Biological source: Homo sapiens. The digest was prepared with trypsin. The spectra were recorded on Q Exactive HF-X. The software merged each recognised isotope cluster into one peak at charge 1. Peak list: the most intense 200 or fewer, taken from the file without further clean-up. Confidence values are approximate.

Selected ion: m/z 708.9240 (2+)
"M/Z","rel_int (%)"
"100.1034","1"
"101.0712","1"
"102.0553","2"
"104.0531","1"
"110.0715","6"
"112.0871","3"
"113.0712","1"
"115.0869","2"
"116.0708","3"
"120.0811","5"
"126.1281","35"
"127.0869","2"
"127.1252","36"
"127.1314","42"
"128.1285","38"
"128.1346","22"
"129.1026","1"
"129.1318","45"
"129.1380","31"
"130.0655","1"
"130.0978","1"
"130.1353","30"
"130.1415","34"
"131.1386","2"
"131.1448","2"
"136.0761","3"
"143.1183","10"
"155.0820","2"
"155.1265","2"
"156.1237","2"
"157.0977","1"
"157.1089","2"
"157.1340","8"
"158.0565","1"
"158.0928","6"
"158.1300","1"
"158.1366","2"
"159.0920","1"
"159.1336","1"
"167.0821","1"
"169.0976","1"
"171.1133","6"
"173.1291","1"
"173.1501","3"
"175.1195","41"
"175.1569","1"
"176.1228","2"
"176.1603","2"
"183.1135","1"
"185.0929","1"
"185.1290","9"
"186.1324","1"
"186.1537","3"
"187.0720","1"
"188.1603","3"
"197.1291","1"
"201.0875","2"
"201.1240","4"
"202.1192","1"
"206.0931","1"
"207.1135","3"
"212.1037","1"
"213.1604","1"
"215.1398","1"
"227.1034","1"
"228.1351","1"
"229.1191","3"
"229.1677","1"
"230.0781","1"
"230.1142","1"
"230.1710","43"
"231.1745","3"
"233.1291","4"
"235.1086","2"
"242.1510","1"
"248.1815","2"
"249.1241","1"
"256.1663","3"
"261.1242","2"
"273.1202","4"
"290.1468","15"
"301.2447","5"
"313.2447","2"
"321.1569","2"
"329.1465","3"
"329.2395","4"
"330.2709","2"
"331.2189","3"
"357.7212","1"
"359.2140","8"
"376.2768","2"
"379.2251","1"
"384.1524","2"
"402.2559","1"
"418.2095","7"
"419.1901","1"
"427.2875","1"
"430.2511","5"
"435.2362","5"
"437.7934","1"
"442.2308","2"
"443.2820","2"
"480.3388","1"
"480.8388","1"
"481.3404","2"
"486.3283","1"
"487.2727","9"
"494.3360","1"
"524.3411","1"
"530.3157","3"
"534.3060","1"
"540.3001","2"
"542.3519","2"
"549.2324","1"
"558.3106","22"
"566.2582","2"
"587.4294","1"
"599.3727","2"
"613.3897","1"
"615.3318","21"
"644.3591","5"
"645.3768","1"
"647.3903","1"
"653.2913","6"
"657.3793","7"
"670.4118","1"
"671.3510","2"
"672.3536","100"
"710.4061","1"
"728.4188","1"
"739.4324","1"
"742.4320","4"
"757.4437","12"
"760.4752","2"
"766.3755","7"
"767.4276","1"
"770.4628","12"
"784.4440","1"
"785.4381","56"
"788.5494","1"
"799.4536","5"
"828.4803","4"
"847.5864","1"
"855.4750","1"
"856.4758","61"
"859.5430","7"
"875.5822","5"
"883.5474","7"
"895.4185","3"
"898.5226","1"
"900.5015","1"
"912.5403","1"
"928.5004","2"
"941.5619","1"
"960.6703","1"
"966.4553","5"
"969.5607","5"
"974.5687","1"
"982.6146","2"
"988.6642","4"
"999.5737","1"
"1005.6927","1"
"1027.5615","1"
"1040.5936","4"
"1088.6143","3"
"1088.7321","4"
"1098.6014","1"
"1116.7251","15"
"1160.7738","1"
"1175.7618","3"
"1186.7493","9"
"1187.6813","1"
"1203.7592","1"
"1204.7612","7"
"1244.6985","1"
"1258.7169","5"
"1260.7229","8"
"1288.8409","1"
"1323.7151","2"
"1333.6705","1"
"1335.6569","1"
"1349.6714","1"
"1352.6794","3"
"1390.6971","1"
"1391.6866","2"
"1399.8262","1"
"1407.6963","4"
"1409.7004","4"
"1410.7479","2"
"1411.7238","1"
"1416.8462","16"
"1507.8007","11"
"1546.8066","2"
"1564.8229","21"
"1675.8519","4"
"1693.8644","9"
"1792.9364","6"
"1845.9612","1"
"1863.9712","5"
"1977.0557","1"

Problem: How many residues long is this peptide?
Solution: Length: 10 residues.

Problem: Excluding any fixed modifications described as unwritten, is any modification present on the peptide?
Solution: Yes. To report: a TMT 6/10/11-plex tag on the N-terminus.

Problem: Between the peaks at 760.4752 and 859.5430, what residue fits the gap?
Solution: gap=99.0678; residue=valine (V); residue mass=99.0684

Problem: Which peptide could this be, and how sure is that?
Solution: (+229.16)-VNDVLIVPYR - high

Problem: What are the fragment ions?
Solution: 112.0871 -> R-NH3 immonium | 126.1281 -> tag reporter | 127.1252 -> tag reporter | 127.1314 -> tag reporter | 128.1285 -> tag reporter | 128.1346 -> tag reporter | 129.1318 -> tag reporter | 129.1380 -> tag reporter | 130.1353 -> tag reporter | 130.1415 -> tag reporter | 131.1386 -> tag reporter | 131.1448 -> tag reporter | 136.0761 -> Y immonium | 157.1089 -> y(1)-H2O+ | 158.0928 -> y(1)-NH3+ | 175.1195 -> y(1)+ | 176.1228 -> y(1)+ iso1 | 230.1710 -> cleaved tag | 231.1745 -> cleaved tag iso1 | 301.2447 -> a(1)+ | 321.1569 -> y(2)-NH3+ | 329.2395 -> b(1)+ | 418.2095 -> y(3)-NH3+ | 435.2362 -> y(3)+ | 443.2820 -> b(2)+ | 530.3157 -> a(3)+ | 534.3060 -> y(4)+ | 540.3001 -> b(3)-H2O+ | 558.3106 -> b(3)+ | 647.3903 -> y(5)+ | 657.3793 -> b(4)+ | 760.4752 -> y(6)+ | 770.4628 -> b(5)+ | 859.5430 -> y(7)+ | 883.5474 -> b(6)+ | 974.5687 -> y(8)+ | 982.6146 -> b(7)+ | 1088.6143 -> y(9)+ | 1416.8462 -> precursor+

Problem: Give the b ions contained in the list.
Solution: b1, b2, b3, b4, b5, b6 and b7.